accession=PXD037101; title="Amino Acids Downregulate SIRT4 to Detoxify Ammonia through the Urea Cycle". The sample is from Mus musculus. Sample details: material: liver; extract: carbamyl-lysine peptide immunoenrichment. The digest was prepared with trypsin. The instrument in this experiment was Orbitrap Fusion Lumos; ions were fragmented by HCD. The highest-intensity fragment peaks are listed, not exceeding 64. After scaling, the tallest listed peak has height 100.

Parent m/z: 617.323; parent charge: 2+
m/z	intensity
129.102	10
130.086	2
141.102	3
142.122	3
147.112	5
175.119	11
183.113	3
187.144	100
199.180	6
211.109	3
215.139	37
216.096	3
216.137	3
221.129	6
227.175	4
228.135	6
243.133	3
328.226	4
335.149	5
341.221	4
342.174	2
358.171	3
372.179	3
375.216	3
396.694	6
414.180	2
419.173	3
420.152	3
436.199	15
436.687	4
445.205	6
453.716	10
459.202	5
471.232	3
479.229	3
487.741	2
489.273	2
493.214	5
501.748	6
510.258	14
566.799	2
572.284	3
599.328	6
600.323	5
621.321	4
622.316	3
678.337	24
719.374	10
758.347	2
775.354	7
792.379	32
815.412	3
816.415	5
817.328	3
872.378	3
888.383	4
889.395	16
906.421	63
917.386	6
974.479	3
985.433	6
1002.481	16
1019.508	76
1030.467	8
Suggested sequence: TILNNGK(cam)TC(cam)R (prob. 0.75)
Fragment matches:
175.119 → y1
335.149 → y2
436.199 → y3
621.321 → y4
678.337 → y5
792.379 → y6
396.694 → y6(2+)
906.421 → y7
453.716 → y7(2+)
1019.508 → y8
510.258 → y8(2+)
566.799 → y9(2+)
215.139 → b2
328.226 → b3
419.173 → y3-NH3
775.354 → y6-NH3
889.395 → y7-NH3
445.205 → y7-NH3(2+)
1002.481 → y8-NH3
501.748 → y8-NH3(2+)
187.144 → a2
199.180 → int. IL-CO
227.175 → int. IL
228.135 → int. LN
341.221 → int. ILN
471.232 → int. NNGK(cam)